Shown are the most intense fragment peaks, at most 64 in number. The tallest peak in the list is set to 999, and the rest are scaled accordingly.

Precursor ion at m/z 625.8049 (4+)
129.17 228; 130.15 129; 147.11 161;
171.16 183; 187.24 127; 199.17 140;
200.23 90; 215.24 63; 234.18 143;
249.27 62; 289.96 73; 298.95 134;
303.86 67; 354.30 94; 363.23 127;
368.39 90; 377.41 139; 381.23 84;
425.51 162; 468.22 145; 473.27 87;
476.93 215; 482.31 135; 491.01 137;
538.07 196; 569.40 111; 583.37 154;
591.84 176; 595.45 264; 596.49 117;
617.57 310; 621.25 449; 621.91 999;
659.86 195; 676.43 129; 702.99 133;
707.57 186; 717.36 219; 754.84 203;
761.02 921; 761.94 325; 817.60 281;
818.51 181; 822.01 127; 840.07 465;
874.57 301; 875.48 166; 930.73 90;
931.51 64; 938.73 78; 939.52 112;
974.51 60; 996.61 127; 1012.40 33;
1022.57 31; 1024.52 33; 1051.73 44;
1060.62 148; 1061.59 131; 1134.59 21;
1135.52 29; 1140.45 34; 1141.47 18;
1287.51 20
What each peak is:
| m/z | ion |
|---|---|
| 129.17 | y1-H2O |
| 147.11 | y1 |
| 234.18 | y2 |
| 363.23 | y3-H2O |
| 377.41 | b6^2 |
| 381.23 | y3 |
| 491.01 | b8^2 |
| 538.07 | y8^2 |
| 591.84 | b10^2 |
| 595.45 | y9^2 |
| 659.86 | y10^2 |
| 707.57 | b17^3 |
| 717.36 | y11^2 |
| 761.02 | y12^2 |
| 817.60 | y13^2 |
| 874.57 | y14^2 |
| 938.73 | y15^2 |
| 996.61 | b16^2 |
| 1051.73 | b17-H2O^2 |
| 1060.62 | b17^2 |
Candidates:
- ERKPLENLSDEDRFMMQFSK, probability 99%
PTMs: none | Molecular formula: C107H170N30O35S2 | Calculated monoisotopic mass: 2499.1886 Da | Mass error: +0.7 ppm | Intensity explained: 39% | Bond coverage: 12 of 19 | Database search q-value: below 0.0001 | Source protein: Formin-like protein 2 (Fmnl2, A2APV2) | Residues: 754-773 | Protein's organism: Mus musculus | Precursor neutral mass: 2499.190 Da | Stretches of unproven order: E1-L5, R13-M16

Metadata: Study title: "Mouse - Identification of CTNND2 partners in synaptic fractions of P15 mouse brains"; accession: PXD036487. Sample origin: Mus musculus. Enzyme: trypsin. Precursors were fragmented using HCD; instrument: Orbitrap Fusion. Fragment tolerance: 0.5 m/z.